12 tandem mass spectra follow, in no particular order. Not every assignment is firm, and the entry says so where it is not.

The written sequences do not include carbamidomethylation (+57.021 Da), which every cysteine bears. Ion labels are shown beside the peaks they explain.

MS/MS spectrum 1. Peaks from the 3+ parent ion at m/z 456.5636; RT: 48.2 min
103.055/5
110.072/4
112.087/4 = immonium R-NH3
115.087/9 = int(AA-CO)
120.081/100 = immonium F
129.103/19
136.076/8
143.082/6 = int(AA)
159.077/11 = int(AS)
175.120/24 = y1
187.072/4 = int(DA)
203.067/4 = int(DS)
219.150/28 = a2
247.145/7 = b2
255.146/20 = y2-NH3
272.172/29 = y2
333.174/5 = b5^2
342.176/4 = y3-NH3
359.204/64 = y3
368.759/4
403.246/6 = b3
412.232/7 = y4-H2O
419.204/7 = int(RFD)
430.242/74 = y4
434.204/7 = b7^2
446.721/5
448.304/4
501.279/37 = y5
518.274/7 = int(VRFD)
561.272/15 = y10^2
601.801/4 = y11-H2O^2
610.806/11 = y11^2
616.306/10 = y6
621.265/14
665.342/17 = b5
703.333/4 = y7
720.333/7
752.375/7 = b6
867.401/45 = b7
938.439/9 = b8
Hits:
  FVRFDSDAASPR (high)
Stretches of unproven order: F4-D5

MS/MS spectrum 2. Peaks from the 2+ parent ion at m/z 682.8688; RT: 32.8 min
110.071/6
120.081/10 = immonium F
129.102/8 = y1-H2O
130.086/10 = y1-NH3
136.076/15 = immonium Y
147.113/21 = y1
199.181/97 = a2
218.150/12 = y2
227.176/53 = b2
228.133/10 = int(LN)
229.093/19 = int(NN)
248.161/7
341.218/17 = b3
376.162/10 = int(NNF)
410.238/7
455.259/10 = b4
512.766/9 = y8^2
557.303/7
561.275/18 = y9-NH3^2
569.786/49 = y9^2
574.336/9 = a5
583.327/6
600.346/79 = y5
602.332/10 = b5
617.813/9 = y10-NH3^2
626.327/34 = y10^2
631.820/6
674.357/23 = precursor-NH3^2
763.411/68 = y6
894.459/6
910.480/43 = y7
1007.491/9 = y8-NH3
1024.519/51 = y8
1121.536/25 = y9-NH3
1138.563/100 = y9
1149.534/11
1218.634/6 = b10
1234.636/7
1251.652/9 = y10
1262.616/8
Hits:
  LLNNFYPREAK (high)
Stretches of unproven order: P7-E9

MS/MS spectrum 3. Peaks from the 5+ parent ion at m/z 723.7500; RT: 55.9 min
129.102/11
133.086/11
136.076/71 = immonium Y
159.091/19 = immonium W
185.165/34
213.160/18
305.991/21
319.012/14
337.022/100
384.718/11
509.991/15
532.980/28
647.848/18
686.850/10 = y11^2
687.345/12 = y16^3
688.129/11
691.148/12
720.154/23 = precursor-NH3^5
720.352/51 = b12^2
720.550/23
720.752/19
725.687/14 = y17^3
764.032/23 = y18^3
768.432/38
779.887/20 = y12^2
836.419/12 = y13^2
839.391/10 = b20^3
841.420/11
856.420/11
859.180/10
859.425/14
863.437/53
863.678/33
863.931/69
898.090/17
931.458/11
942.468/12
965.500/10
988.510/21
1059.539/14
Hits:
  YPIEHGIITNWDDMEKIWHHSFYNELRVA picked at isotope +1 (low)
  YPIEHGIITN(deam)WDDMEKIWHHSFYNELRVA (very low)

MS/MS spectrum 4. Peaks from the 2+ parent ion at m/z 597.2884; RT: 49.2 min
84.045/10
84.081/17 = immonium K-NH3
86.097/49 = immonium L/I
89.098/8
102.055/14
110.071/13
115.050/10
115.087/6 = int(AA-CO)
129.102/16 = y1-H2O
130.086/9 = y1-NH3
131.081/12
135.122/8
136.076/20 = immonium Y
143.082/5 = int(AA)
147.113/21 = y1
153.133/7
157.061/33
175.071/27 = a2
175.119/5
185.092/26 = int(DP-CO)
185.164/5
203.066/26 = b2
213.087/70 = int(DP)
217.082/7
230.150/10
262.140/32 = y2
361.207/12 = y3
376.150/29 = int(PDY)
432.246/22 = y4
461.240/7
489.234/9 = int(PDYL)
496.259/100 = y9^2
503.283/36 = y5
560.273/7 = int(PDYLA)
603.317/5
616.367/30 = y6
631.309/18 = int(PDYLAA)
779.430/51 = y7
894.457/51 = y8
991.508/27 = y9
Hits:
  SDPDYLAAVDK (high)
Taxon: Homo sapiens
Stretches of unproven order: S1-D2

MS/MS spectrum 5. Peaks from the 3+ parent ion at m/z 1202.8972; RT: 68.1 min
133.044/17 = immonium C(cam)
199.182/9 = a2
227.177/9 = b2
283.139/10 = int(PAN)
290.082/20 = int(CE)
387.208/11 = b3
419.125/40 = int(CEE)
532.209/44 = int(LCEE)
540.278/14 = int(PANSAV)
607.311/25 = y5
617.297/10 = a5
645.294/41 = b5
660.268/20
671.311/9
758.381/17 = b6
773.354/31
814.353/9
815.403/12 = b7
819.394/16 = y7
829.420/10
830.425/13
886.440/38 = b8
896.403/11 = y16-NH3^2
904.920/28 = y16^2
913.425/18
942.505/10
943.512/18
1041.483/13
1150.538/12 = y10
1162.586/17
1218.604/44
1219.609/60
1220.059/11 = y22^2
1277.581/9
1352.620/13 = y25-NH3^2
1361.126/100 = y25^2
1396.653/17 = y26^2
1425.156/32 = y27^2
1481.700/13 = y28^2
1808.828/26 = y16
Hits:
  ILCEELGAPANSAVNCVPLEDFGGHHPDPNLTY (fairly high)
Taxon: Homo sapiens
Stretches of unproven order: P9-N11, S12-V17, P18-G23, G24-H26, P27-D28, P29-Y33

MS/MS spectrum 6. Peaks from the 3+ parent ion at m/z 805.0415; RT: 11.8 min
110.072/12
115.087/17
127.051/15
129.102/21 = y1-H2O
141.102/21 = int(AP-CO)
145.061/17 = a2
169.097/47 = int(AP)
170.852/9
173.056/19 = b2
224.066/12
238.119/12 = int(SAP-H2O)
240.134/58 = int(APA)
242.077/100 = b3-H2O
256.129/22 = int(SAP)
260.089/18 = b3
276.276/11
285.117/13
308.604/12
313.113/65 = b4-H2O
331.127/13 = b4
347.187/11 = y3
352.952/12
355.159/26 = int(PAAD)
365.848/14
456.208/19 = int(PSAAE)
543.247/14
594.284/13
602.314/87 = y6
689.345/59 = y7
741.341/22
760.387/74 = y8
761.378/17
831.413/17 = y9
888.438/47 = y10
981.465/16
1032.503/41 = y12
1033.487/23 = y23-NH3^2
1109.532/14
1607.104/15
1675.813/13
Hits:
  N(deam)GSAPAADKEEPAAAGSGAASPSAAEK (fairly high)
Taxon: Homo sapiens
Stretches of unproven order: N1-G2, P5-A15, G16-S17, P22-A24, A25-K27

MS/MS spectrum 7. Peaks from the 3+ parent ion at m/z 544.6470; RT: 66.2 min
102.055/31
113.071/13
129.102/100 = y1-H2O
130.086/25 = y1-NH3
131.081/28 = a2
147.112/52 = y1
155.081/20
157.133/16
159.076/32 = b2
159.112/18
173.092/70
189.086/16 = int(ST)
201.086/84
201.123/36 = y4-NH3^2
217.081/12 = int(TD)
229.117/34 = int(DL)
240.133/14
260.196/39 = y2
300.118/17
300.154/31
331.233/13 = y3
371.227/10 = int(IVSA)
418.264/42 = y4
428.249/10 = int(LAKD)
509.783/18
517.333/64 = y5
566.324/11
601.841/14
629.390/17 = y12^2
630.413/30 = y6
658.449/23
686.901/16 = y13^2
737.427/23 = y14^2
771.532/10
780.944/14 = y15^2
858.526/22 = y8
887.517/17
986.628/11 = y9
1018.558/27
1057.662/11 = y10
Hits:
  ASTDSLAKDLIVSALK (high)
Taxon: Homo sapiens
Stretches of unproven order: S5-L6, D9-L10

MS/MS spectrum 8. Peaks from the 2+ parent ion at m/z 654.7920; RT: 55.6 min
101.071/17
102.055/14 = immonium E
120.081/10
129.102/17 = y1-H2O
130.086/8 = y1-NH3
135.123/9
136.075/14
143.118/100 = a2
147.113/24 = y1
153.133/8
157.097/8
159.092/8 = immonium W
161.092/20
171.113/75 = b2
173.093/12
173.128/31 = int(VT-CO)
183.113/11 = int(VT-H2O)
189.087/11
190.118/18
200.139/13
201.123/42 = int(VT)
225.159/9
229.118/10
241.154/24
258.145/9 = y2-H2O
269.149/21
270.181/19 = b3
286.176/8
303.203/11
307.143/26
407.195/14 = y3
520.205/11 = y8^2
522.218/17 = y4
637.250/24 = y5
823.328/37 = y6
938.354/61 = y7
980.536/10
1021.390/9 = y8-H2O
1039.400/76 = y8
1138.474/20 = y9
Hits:
  GIVTN(deam)WDDMEK (high)
Stretches of unproven order: G1-I2, M9-E10

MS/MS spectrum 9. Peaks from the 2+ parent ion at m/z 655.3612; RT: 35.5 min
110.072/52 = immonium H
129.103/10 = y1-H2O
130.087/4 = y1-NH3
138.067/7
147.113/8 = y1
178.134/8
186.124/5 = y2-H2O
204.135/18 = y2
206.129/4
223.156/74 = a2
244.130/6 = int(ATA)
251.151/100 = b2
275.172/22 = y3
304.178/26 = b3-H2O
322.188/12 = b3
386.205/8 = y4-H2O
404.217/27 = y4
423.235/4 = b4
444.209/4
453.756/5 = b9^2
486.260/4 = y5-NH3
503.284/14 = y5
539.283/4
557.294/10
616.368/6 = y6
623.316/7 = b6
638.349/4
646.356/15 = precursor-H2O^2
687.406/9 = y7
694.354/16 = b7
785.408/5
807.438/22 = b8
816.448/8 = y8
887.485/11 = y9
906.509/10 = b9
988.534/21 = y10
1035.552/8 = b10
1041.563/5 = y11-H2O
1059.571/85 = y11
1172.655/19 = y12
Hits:
  HLATAEALVEAGK (high)
Taxon: Homo sapiens
Stretches of unproven order: none

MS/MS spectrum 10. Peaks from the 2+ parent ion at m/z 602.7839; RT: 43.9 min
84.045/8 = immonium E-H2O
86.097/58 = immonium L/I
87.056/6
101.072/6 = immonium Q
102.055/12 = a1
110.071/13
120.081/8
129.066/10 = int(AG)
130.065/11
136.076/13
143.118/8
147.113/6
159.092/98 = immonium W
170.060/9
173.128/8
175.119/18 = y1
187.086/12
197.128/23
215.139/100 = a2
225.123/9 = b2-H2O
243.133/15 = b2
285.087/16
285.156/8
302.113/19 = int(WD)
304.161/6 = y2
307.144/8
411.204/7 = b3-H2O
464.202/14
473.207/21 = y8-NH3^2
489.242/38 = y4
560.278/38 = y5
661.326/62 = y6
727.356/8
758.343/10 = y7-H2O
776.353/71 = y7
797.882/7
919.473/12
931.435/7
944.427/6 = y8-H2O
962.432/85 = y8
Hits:
  Q(deam)IWDTAGQER (medium)
  Q(deam)LWDTAGQER (very low)

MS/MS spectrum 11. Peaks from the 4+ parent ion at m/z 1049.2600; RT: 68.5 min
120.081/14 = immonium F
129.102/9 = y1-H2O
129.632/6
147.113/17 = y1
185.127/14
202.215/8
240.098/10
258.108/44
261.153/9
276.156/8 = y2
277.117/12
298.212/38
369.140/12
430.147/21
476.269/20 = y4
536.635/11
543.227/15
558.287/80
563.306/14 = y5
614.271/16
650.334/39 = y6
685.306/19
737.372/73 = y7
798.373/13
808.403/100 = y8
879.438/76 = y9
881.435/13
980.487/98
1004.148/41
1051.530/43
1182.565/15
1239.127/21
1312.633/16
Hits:
  MAEREIVRDIKEKLCYVALDFEQEM(ox)AMAASSSSLEK (very low)
  M(ox)AEREIVRDIKEKLCYVALDFEQEMAMAASSSSLEK (very low)
  MAEREIVRDIKEKLCYVALDFEQEMAM(ox)AASSSSLEK (very low)

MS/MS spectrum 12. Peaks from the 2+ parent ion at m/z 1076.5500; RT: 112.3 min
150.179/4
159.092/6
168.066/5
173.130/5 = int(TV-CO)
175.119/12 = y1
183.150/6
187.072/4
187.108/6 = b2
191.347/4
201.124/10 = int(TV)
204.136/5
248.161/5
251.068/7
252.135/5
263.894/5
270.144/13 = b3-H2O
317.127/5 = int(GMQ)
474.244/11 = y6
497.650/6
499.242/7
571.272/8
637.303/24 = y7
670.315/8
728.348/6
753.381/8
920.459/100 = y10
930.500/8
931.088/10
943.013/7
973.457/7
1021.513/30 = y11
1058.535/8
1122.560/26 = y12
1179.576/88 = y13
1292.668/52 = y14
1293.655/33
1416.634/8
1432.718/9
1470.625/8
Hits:
  VSTVGMQRLGTTPSVYGGAGGR picked at isotope +1 (low)
  VSTVGMQ(deam)RLGTTPSVYGGAGGR (very low)
  VSTVGMQR(cit)LGTTPSVYGGAGGR (very low)
Taxon: Homo sapiens

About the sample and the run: Sampled organism(s): Homo sapiens. The fragments were produced by HCD.